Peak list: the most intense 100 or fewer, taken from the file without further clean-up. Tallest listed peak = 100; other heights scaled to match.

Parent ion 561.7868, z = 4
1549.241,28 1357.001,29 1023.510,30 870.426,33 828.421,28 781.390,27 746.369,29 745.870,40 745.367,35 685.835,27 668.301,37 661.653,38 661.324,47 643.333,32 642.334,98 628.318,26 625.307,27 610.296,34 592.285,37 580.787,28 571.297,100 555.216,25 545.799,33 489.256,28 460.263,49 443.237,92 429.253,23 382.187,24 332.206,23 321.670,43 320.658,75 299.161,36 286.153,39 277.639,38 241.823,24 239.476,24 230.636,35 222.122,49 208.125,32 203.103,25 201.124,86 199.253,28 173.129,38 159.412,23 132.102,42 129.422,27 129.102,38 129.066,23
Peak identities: 1023.510 = y9 | 580.787 = y10^2 +H | 745.367 = y13^2 +SEL | 443.237 = b4 | 222.122 = b4^2 | 571.297 = b5 +Q | 286.153 = b5^2 | 642.334 = b6 +A | 321.670 = b6^2 | 203.103 = y2-CH4SO | 628.318 = y11-H2O^2 | 828.421 = y15-H2O^2 | 277.639 = b5-NH3^2 | 625.307 = b6-NH3 | 643.333 = b6 iso1 | 745.870 = y13^2 iso1 | 746.369 = y13^2 iso2
Leading candidate: SRAQQALSELHTVEKAVEM[+15.9949]T
Certainty: 0.90
Mods: oxidation on M19
Calculated monoisotopic mass: 2243.1216 Da
Precursor mass error: -1.6 ppm
Explained intensity: 41%
Bonds covered: 6 of 19
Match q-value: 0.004
Peptide ends: one end was not made by the enzyme

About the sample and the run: Proteolysis: Asp-N. How were the spectra acquired? On Orbitrap Exploris 480, using HCD.